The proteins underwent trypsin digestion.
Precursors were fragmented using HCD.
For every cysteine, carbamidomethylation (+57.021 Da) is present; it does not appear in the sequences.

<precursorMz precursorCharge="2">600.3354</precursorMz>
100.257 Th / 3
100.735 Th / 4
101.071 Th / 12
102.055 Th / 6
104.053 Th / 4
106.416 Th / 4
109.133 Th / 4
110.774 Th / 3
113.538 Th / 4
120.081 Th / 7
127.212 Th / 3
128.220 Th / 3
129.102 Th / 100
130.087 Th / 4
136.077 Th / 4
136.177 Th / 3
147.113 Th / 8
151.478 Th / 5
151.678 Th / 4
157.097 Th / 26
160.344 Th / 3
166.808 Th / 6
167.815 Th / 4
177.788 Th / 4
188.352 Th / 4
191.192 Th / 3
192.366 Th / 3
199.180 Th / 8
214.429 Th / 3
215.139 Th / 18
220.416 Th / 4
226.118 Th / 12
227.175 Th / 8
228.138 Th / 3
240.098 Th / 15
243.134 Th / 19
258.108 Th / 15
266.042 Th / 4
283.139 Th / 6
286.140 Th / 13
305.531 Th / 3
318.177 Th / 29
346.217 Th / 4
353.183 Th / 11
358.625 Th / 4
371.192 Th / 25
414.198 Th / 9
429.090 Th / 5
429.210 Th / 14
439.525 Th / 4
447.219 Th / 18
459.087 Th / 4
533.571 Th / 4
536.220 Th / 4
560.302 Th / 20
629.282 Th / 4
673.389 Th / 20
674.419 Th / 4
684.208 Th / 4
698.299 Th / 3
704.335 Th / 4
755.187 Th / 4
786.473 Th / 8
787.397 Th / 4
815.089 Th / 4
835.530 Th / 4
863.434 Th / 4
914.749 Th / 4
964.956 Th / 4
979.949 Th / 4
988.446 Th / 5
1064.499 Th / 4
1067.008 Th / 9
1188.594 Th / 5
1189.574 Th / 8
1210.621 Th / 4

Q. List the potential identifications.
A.
* [Carbamyl]-LEQLILEGNK [secure]

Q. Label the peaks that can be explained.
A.
101.071 → imm Q
102.055 → imm E
129.102 → a1
130.087 → y1-NH3
147.113 → y1
157.097 → b1
199.180 → internal-LI-CO
215.139 → internal-LE-CO
227.175 → internal-LI
240.098 → internal-EQ-H2O
243.134 → internal-LE
258.108 → internal-EQ
286.140 → b2
318.177 → y3
353.183 → internal-EQL-H2O
371.192 → internal-EQL
414.198 → b3
429.210 → y4-H2O
447.219 → y4
560.302 → y5
673.389 → y6
786.473 → y7